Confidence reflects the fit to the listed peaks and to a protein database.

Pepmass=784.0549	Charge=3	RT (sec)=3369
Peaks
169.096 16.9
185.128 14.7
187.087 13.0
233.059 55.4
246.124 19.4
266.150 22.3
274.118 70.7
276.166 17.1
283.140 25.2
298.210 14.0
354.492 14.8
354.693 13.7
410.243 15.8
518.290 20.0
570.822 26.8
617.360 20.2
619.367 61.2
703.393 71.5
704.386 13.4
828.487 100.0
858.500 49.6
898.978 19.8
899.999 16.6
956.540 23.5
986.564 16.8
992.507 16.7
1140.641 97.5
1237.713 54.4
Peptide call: SWLDPDAC[Carbamidomethyl]PPAPGQGALVIETR, 90%
Molecular formula: C103H160N28O33S
Theoretical neutral mass: 2349.1423 Da
Bond coverage: 8 of 21
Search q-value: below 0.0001
From protein: Porphobilinogen deaminase (hemC, B8GXG1)
Position in protein: 196-217
Organism: Caulobacter vibrioides
Order taken from the database: S1-W2, L3-C8, P9-A11, P12-G13, G15-L17, I19-E20, T21-R22
Assigned peaks:
int. PA	169.096
int. AL	185.128
a2	246.124
int. PPA	266.150
b2	274.118
y2	276.166
int. PGQ	283.140
y4	518.290
y11++	570.822
y5	617.360
y14++	703.393
y8	858.500
y9	986.564
y11	1140.641

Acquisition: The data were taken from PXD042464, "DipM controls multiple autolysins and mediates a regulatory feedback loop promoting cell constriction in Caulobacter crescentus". In terms of species, the sample is from Caulobacter vibrioides. Sample details: strain: NA1000 derivative; material: cells; extract: anti-FLAG co-immunoprecipitation after formaldehyde crosslinking. Digestion: trypsin. Instrument: Q Exactive Plus, HCD.